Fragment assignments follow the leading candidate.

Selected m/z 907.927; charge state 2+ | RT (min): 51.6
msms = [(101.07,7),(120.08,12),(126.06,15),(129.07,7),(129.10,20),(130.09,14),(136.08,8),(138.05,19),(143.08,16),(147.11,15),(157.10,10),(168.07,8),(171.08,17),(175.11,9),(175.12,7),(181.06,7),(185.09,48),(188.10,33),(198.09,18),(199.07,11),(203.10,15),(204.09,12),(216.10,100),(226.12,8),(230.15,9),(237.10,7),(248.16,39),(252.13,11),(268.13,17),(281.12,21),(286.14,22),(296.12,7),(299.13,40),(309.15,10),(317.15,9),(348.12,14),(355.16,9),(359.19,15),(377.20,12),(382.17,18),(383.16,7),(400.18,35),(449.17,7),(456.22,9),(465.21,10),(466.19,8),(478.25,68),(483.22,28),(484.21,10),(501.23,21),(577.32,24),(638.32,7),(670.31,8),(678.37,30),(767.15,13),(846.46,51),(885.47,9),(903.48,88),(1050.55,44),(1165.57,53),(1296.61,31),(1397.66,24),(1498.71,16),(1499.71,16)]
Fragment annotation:
147.11  y1
248.16  y2
377.20  y3
478.25  y4
577.32  y5
678.37  y6
846.46  y8
903.48  y9
1050.55  y10
1165.57  y11
1296.61  y12
1397.66  y13
1498.71  y14
216.10  b2
317.15  b3
129.10  y1-H2O
130.09  y1-NH3
230.15  y2-H2O
359.19  y3-H2O
885.47  y9-H2O
198.09  b2-H2O
199.07  b2-NH3
299.13  b3-H2O
400.18  b4-H2O
501.23  b5-H2O
188.10  a2
175.11  internal TT-CO
185.09  internal TT-H2O
203.10  internal TT
226.12  internal GPA
348.12  internal TMD
449.17  internal TTMD
120.08  imm F
1499.71  y14+i
Possible peptides:
#1 NTTTTMDFGPATVTETK (very high, 99%)
Modified residues: none; Molecular formula: C76H123N19O30S; Protein match: Without children, isoform B (woc, A8JRE3); Protein positions: 1100-1116; Organism: Drosophila melanogaster; Observed mass: 1813.839 Da; Order taken from the database: N1-T2, P10-A11

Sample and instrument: Organism of origin: Drosophila melanogaster. Digested with trypsin. Recorded with HCD fragmentation (instrument: Q Exactive).